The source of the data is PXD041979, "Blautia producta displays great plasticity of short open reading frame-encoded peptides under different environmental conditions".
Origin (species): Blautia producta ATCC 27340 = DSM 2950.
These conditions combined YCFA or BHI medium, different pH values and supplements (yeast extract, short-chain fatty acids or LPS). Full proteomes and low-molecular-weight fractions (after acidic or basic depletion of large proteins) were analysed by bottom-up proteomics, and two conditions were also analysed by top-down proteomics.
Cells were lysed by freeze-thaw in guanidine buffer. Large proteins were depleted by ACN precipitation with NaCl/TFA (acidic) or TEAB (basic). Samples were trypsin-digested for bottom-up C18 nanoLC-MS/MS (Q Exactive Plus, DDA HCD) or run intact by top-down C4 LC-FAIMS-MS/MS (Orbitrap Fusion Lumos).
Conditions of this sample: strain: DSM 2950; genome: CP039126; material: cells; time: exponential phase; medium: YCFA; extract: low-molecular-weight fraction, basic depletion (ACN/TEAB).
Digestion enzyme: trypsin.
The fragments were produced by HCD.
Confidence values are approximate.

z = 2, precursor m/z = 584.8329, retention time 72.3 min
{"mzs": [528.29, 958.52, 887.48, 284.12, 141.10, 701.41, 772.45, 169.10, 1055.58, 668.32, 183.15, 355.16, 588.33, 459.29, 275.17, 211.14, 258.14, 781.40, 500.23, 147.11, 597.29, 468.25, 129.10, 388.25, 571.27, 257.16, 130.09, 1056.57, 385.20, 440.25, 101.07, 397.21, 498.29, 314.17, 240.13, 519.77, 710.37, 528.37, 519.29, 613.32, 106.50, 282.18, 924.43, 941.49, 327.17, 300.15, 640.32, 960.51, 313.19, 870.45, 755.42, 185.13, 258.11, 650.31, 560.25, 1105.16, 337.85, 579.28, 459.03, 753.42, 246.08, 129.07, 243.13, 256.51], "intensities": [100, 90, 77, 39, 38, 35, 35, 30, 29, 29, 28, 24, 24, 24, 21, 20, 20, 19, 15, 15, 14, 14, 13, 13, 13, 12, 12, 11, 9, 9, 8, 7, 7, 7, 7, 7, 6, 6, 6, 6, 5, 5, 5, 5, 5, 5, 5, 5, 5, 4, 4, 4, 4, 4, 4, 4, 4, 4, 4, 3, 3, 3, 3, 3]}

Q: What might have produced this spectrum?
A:
1) LPADALEAIQK (confident)

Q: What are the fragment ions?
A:
101.07 Q immonium
129.10 y1-H2O+
130.09 y1-NH3+
141.10 internal-PA-CO
147.11 y1+
169.10 internal-PA
183.15 a2+
185.13 internal-AL
211.14 b2+
243.13 internal-LE
257.16 y2-H2O+
258.14 y2-NH3+
275.17 y2+
282.18 b3+
284.12 internal-PAD
300.15 internal-DAL
313.19 internal-AIQ
314.17 internal-ALE
355.16 internal-PADA
385.20 internal-ALEA
388.25 y3+
397.21 b4+
440.25 a5+
459.29 y4+
468.25 b5+
519.29 y10-H2O++
519.77 y10-NH3++
528.29 y10++
588.33 y5+
597.29 internal-PADALE
701.41 y6+
710.37 b7+
753.42 a8+
755.42 y7-NH3+
772.45 y7+
781.40 b8+
870.45 y8-NH3+
887.48 y8+
941.49 y9-NH3+
958.52 y9+
1055.58 y10+

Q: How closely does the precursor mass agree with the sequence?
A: With a calculated m/z of 584.8322, the error comes to +1.1 ppm.

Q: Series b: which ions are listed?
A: b2, b3, b4, b5, b7 and b8.

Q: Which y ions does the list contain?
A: y1, y2, y3, y4, y5, y6, y7, y8, y9 and y10.